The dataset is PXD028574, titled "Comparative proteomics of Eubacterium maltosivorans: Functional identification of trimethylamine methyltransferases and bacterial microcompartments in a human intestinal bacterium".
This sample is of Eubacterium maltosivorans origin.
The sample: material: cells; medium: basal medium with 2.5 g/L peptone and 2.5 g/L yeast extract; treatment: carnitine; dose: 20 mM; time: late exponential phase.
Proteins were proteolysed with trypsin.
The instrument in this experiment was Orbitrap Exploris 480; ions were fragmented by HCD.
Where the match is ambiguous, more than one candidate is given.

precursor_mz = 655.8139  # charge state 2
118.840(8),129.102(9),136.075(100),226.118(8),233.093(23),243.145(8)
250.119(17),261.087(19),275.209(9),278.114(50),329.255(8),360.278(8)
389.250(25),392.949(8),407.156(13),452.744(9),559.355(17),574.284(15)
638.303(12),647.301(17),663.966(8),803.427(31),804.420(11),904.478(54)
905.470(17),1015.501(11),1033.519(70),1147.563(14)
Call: YNETDEAVNKK
Confidence: very strong, 99%
Modifications: none | Formula: C55H87N15O22 | Theoretical neutral mass: 1309.6150 Da | Precursor mass error: -1.3 ppm | Intensity explained: 82% | Bonds covered: 7 of 10 | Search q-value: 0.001 | Source protein: Triosephosphate isomerase (tpiA, A0A4P9CB37) | Termini: one end was not made by the enzyme | Order not fixed by the main ion series: D5-E6, A7-V8
What each peak is: 129.102 -> y1-H2O; 136.075 -> immonium Y; 243.145 -> internal-NK; 250.119 -> a2; 261.087 -> b2-NH3; 275.209 -> y2; 278.114 -> b2; 389.250 -> y3; 407.156 -> b3; 452.744 -> y8^2; 559.355 -> y5; 574.284 -> y10^2; 647.301 -> precursor-NH3^2; 803.427 -> y7; 904.478 -> y8; 1015.501 -> y9-H2O; 1033.519 -> y9; 1147.563 -> y10